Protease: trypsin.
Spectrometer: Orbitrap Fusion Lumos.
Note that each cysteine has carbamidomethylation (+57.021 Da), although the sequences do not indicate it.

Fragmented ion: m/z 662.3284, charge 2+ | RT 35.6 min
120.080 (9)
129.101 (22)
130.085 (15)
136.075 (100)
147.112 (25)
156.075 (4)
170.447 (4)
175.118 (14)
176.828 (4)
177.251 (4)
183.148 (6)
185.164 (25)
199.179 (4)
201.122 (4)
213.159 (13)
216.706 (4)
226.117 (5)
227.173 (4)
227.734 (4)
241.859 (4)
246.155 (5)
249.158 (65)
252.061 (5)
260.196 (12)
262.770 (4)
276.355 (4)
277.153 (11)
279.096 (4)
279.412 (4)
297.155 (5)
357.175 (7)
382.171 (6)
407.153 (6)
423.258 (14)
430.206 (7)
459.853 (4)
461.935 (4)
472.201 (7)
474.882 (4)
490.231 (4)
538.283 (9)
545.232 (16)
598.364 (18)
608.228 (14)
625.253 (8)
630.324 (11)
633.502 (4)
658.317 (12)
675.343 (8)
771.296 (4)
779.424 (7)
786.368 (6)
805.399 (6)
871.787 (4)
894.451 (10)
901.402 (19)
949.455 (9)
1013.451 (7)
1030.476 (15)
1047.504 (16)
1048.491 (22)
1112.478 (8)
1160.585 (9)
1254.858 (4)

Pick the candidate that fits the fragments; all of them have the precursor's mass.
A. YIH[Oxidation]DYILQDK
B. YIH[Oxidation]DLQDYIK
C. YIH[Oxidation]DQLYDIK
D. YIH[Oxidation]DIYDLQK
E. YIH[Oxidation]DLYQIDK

B fits best. Looking at matched b and y ions, we get 8 for A, 14 for B, 12 for C, 9 for D and 10 for E.

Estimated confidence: strong
Peak labels:
ion	m/z
immonium Y	136.075
a2	249.158
y1	147.112
y1-H2O	129.101
b7	901.402
y8	1047.504
b4	545.232
y8-NH3	1030.476
y1-NH3	130.085
y3	423.258
y2	260.196
b5	658.317
b2	277.153
a5	630.324
y7	894.451
y9	1160.585
y4	538.283
internal-DLQ	357.175
b3	430.206
internal-DLQD	472.201
y6	779.424
b6	786.368
internal-IH[Oxidation]D	382.171
internal-QDY	407.153
internal-DY	279.096